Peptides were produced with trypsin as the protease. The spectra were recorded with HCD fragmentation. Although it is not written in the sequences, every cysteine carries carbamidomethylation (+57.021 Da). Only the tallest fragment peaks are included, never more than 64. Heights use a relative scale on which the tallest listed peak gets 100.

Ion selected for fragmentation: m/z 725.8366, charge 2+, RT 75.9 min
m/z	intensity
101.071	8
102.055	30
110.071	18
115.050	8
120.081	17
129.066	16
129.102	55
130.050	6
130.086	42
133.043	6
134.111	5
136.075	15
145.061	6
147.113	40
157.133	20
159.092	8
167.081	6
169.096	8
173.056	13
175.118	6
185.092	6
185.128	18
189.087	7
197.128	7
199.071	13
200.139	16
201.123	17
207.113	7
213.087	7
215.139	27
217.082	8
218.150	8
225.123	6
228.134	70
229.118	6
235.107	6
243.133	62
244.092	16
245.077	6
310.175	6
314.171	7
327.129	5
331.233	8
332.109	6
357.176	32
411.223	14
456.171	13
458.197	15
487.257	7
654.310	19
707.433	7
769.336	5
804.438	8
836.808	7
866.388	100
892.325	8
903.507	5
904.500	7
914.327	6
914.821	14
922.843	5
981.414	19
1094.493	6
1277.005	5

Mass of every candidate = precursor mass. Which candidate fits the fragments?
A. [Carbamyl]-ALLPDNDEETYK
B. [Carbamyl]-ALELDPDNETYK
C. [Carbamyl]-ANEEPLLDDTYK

[Carbamyl]-ALELDPDNETYK (B).

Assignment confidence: 99%
Marked peaks: 102.055 is imm. E | 115.050 is b1 | 129.102 is y1-H2O | 130.086 is y1-NH3 | 136.075 is imm. Y | 147.113 is y1 | 185.092 is internal DP-CO | 200.139 is a2 | 201.123 is internal LD-CO | 213.087 is internal DP | 215.139 is internal LE-CO | 225.123 is internal LE-H2O | 228.134 is b2 | 229.118 is internal LD | 243.133 is internal LE | 244.092 is internal NE | 310.175 is y2 | 327.129 is internal PDN | 357.176 is b3 | 411.223 is y3 | 456.171 is internal PDNE | 654.310 is y5 | 769.336 is y6 | 866.388 is y7 | 981.414 is y8 | 1094.493 is y9